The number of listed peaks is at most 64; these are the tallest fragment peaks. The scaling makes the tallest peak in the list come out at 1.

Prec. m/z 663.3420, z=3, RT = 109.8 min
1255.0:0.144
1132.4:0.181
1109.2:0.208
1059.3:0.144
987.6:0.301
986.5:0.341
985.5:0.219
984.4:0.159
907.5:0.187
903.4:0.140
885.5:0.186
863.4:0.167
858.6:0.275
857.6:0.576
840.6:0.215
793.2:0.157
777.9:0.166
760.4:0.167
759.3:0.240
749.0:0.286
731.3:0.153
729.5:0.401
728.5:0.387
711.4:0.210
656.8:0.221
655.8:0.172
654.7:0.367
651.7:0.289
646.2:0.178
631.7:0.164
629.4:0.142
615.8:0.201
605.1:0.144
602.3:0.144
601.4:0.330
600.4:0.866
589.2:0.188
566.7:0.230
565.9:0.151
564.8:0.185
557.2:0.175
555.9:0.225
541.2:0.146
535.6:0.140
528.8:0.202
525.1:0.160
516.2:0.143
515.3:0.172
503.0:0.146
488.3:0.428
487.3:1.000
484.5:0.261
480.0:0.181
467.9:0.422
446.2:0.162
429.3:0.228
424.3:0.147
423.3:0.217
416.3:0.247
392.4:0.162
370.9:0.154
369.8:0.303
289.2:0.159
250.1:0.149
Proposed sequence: QIQEM(ox)IGSVEEQLAQLR - 99%
Formula: C83H142N24O30S
Monoisotopic mass: 1987.0044 Da
Mass error: -0.1 ppm
Intensity explained: 40%
Precursor neutral mass: 1987.004 Da
Order not shown by the fragments: Q1-M5, G7-S8, Q15-L16
Annotation:
416.3: y3
429.3: y7²⁺
487.3: y4
488.3: y4 isotope
600.4: y5
601.4: y5 isotope
615.8: y11²⁺
646.2: b5
711.4: y6-NH3
728.5: y6
759.3: b6
777.9: b14-H2O²⁺
857.6: y7
858.6: y7 isotope
885.5: b8-H2O
903.4: b8
907.5: b16²⁺
986.5: y8

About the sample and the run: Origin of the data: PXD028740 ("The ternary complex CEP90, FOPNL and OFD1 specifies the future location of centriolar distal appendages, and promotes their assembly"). The sample under study is from Homo sapiens. Sample details: strain: HEK293 Flp-In T-REx; material: centrosome-nucleus complexes; extract: streptavidin pull-down (BioID). The protease here was trypsin. Fragment spectra were generated by CID and measured on Orbitrap Fusion. MS2 resolution: low (0.5 m/z tolerance).